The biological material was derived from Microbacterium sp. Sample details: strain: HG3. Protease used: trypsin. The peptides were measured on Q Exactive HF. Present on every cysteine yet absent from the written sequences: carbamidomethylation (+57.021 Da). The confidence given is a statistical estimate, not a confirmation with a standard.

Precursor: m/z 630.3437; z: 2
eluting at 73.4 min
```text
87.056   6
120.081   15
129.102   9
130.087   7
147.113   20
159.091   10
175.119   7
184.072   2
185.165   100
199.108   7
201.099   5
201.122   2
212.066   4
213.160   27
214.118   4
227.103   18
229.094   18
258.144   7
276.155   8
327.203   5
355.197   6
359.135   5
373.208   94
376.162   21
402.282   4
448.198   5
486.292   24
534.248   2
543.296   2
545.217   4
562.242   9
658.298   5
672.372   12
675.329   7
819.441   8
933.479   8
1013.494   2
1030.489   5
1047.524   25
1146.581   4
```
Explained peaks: immonium N = 87.056, immonium F = 120.081, y1-H2O = 129.102, y1-NH3 = 130.087, y1 = 147.113, immonium W = 159.091, a2 = 185.165, PE-CO internal = 199.108, NN-CO internal = 201.099, b2 = 213.160, VN internal = 214.118, PE internal = 227.103, NN internal = 229.094, y2-H2O = 258.144, y2 = 276.155, b3 = 327.203, y3-H2O = 355.197, y3 = 373.208, NNF internal = 376.162, NFW internal = 448.198, y4 = 486.292, NNFW internal = 562.242, y5 = 672.372, y6 = 819.441, y7 = 933.479, y8-NH3 = 1030.489, y8 = 1047.524, y9 = 1146.581
Sequence: LVNNFWLPEK (confident)
Mods: none; Chemical formula: C61H90N14O15; Error: +1.5 ppm; Cleavages seen: 9 of 9; Order not shown by the fragments: none